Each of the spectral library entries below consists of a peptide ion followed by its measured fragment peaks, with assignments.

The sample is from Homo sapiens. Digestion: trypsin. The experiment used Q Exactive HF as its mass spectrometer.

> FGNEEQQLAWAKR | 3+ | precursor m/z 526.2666
'120.08' '100' <F immonium>
'136.08' '54'
'702.37' '47'
'587.83' '46'
'175.12' '37' <y1>
'145.10' '36'
'231.11' '30'
'129.10' '26'
'631.36' '22' <y5>
'560.33' '18' <y4>
'517.26' '18'
'744.45' '16' <y6>
'308.12' '16'
'201.12' '15'
'737.89' '15'
'305.18' '13'
'374.25' '8' <y3>
'173.09' '8'
'259.11' '7'
'110.07' '7'
'101.07' '7' <Q immonium>
'492.28' '6' <y8-NH3(2+)>
'102.06' '6' <E immonium>
'205.10' '6' <b2>
'793.45' '6'
'872.51' '5' <y7>
'740.30' '5'
'204.13' '5'
'159.09' '5' <W immonium>
'177.10' '5' <a2>
'130.09' '5'
'147.11' '5'
'208.75' '5'
'715.36' '5' <y12(2+)>
'776.43' '5'
'283.14' '4'
'1000.56' '4' <y8>
'406.17' '4'
'822.42' '4'
'707.35' '4'
'345.21' '4'
'226.08' '4'
'499.25' '4' <EQQL internal>
'103.08' '3'
'230.08' '3'
'240.13' '3'
'203.12' '3'
Match probability: 99%